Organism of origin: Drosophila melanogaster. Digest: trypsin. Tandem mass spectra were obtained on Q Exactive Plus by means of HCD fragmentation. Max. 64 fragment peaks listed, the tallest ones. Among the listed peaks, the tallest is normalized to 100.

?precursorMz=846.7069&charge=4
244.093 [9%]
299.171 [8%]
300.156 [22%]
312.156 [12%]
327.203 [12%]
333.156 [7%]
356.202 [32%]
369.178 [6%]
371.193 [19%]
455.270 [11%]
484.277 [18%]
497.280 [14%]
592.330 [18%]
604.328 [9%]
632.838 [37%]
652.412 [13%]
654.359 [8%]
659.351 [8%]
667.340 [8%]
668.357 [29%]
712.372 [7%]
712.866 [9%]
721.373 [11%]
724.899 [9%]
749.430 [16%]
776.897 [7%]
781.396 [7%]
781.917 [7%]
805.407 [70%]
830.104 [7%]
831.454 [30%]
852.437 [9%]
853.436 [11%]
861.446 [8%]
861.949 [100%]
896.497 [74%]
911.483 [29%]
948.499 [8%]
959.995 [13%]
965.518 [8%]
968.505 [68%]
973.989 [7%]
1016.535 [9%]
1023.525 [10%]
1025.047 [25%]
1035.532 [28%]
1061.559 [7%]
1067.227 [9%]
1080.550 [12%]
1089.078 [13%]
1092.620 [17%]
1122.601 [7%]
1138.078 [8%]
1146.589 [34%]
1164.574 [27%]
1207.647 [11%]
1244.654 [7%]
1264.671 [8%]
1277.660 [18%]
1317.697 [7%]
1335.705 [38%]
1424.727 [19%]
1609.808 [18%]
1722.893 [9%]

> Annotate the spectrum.
y3 = 356.20; y4 = 455.27; y5 = 592.33; y6 = 721.37; y8 = 948.50; y9 = 1035.53; y10 = 1164.57; y11 = 1277.66; y12 = 1424.73; y12(2+) = 712.87; y13(2+) = 776.90; y14 = 1609.81; y14(2+) = 805.41; y15 = 1722.89; y15(2+) = 861.95; y16(2+) = 911.48; y17(2+) = 968.51; y18(2+) = 1025.05; y20(2+) = 1089.08; y21(2+) = 1146.59; y23(2+) = 1244.65; y23(3+) = 830.10; y29(3+) = 1067.23; b3 = 300.16; b4 = 371.19; b5 = 484.28; b7 = 749.43; b8 = 896.50; b9(2+) = 497.28; b10 = 1092.62; b11 = 1207.65; b11(2+) = 604.33; b12 = 1264.67; b12(2+) = 632.84; b13 = 1335.71; b13(2+) = 668.36; b14(2+) = 724.90; b15(2+) = 781.92; b16(2+) = 831.45; y15-NH3(2+) = 853.44; y17-NH3(2+) = 960.00; y18-NH3(2+) = 1016.54; y21-NH3(2+) = 1138.08; b13-H2O = 1317.70; b13-H2O(2+) = 659.35; int(DGA) = 244.09; int(ALN) = 299.17; int(PVD) = 312.16; int(LNV) = 327.20; int(GQF) = 333.16; int(PVDG) = 369.18

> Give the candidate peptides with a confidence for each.
ALDALK[+8.0142]EFPVDGALNVLGQFLESNLEHVSNK[+8.0142]
Match confidence: very high, 99%

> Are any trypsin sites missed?
None present.

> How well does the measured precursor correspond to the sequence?
Compared with the calculated m/z (846.7009), the error amounts to +7.1 ppm.

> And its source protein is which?
Syncrip, isoform J (Syp, A0A0B4KHT5), residues 104 to 134; it is shared, with other genes numbering 1.